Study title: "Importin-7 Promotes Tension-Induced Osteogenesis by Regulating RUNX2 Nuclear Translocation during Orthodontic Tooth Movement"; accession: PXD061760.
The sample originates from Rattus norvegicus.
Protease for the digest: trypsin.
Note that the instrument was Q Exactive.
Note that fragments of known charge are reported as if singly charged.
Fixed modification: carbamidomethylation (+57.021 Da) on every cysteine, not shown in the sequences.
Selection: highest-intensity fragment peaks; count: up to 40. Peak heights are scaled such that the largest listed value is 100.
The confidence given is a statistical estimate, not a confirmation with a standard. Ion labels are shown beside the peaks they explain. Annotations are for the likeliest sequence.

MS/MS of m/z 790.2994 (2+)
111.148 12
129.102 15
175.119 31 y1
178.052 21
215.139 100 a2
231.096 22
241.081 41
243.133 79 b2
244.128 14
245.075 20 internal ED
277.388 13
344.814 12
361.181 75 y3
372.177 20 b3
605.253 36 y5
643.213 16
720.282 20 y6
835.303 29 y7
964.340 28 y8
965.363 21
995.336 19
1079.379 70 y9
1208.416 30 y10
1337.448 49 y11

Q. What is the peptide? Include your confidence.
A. LEEEDEDDEDGER [very strong]

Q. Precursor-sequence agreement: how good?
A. With a calculated m/z of 790.2975, the error comes to +2.3 ppm.

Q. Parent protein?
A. Calpain-2 catalytic subunit (Capn2, Q07009), residues 391 to 403 (shared; other genes: 1).